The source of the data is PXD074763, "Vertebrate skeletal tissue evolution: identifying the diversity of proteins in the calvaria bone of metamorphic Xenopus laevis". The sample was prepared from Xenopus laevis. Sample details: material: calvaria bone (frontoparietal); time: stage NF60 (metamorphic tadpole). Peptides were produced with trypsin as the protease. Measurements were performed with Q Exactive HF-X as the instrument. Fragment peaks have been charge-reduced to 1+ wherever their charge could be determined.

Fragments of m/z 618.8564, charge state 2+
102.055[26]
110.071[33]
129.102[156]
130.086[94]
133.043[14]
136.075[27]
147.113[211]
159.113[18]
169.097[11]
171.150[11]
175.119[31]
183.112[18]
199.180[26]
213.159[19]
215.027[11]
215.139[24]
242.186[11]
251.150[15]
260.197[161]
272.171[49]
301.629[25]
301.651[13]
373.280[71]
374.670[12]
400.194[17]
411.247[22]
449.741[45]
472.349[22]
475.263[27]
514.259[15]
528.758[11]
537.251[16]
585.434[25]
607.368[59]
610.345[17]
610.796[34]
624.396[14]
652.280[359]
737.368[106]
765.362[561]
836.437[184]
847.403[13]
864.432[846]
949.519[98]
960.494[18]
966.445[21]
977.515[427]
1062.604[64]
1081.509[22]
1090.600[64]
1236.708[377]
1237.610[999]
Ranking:
1. RNEHDIVLIK, probability 99%
Mods: none
Formula: C54H93N17O16
Calculated monoisotopic mass: 1235.6986 Da
Error: -0.3 ppm
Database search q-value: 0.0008
From protein: Hepatocyte growth factor activator (hgfac.L, A0A974DXW0)
Residues: 437-446
Organism: Xenopus laevis
Neutral mass: 1235.698 Da
Fragment assignments: 864.43 b_7, 765.36 b_6, 977.52 b_8, 1236.71 p, 652.28 b_5, 147.11 y_1, 836.44 a_7, 260.20 y_2, 129.10 y_1-H2O, 737.37 a_6, 949.52 a_8, 130.09 y_1-NH3, 373.28 y_3, 1090.60 b_9, 1062.60 a_9, 110.07 imm H, 102.06 imm E, 585.43 y_5, 472.35 y_4, 213.16 int. IV, 960.49 b_8-NH3, 610.35 p-NH3++, 400.19 b_3, 537.25 b_4, 847.40 b_7-NH3, 374.67 b_6-NH3++, 242.19 y_2-H2O